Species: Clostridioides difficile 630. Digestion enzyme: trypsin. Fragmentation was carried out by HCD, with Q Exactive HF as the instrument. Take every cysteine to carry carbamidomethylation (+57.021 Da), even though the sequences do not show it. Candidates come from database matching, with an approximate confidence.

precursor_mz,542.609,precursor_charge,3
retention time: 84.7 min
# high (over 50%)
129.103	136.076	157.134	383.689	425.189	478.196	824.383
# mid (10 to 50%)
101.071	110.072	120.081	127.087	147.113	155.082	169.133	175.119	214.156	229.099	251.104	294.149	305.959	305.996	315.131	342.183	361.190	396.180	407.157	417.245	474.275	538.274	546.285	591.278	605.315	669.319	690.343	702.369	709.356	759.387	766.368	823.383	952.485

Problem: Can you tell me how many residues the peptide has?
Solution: Length: 14 residues.

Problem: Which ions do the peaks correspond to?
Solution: immonium Y = 136.076, y1-H2O = 129.103, b4 = 478.196, y6 2+ = 383.689, y3 = 425.189, y4 = 538.274, immonium Q = 101.071, y7-CH4SO = 759.387, y1 = 147.113, b5 = 591.278, y6-CH4SO = 702.369, b6 = 690.343, y5 = 669.319, b3 = 407.157, DQA internal = 315.131, y7 = 823.383, GP internal = 155.082, y2 = 294.149, y6 = 766.368, y5-CH4SO = 605.315, a2 = 251.104, PMI internal = 342.183, GP-CO internal = 127.087, y3-CH4SO = 361.190, PM internal = 229.099, y4-CH4SO = 474.275

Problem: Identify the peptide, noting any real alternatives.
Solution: YDQAIVIGPMIMM[+15.9949]K 95%

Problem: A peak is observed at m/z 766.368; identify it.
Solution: mz=766.368; ion=y6; description=the last 6 residues (PMIMMK), charge 1+